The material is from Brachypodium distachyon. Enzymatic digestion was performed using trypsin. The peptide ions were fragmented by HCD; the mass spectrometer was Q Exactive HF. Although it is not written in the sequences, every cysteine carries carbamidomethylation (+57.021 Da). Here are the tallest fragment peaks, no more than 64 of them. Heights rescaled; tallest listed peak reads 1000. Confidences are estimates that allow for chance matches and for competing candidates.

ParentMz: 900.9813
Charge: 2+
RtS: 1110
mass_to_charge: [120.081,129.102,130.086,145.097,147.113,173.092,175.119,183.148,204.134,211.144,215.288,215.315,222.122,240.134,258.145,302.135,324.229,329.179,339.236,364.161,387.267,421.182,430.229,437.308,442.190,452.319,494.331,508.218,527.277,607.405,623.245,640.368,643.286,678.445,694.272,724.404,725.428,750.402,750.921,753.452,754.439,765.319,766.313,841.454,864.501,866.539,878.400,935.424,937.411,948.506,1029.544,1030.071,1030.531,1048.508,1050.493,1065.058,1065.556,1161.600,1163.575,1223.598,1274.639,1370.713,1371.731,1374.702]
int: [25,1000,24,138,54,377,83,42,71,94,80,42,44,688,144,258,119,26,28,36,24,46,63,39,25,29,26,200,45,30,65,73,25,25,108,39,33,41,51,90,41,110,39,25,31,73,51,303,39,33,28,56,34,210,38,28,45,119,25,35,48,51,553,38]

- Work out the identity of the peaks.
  {"y1": 147.11, "y2": 204.13, "y3": 364.16, "y4": 421.18, "y5": 508.22, "y6": 623.25, "y8": 765.32, "y9": 878.40, "y10": 935.42, "y11": 1048.51, "y12": 1161.60, "y14": 1371.73, "b2": 173.09, "b3": 302.14, "b4": 430.23, "b5": 527.28, "b6": 640.37, "b7": 753.45, "b8": 866.54, "y1-H2O": 129.10, "y1-NH3": 130.09, "y17-H2O++": 841.45, "a2": 145.10, "int. PI-CO": 183.15, "int. PI": 211.14, "int. EK-H2O": 240.13, "int. EK": 258.15, "int. PII": 324.23, "int. AEK": 329.18, "int. KPI": 339.24, "int. PIIIG": 494.33}

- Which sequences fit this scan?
  1) TAEKPIIIGLAADSGCGK: 99%

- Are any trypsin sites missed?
  Missed cleavages: none.

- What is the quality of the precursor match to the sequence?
  Taking 900.9798 as the calculated m/z, the error equals +1.6 ppm.

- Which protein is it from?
  Phosphoribulokinase (LOC100837995, I1ICV8), residues 54 to 71.

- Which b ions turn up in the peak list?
  b2, b3, b4, b5, b6, b7 and b8.